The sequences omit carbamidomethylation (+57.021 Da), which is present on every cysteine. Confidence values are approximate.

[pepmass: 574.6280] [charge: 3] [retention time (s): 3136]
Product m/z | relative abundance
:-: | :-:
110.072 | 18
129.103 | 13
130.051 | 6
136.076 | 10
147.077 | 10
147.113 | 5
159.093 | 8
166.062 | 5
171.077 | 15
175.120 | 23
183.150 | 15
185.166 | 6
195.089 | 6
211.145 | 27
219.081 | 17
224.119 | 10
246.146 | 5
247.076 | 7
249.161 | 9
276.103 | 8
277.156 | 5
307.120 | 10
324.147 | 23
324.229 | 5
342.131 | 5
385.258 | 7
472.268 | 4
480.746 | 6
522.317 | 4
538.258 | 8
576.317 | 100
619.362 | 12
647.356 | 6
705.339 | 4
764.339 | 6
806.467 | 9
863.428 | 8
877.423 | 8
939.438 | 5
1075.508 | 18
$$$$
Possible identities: {"WHPLLPDSEETNKR": 0.90}
Modified residues: none
Chemical formula: C76H116N22O24
Error: +5.2 ppm
Intensity explained: 24%
Source protein: Altered inheritance of mitochondria protein 9, mitochondrial (AIM9, Q5A922)
Location: 227-240
Peak assignments:
175.120: y1
324.147: b2
1075.508: b9
110.072: imm(H)
863.428: y7
159.093: imm(W)
538.258: b9^2
647.356: b5
324.229: internal-PLL

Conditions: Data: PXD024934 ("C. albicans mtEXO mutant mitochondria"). Derived from Candida albicans. Recorded for this sample: material: isolated mitochondria; extract: FASP trypsin digest. Proteins were proteolysed with trypsin. The instrument was LTQ Orbitrap Elite, and the fragmentation method was HCD.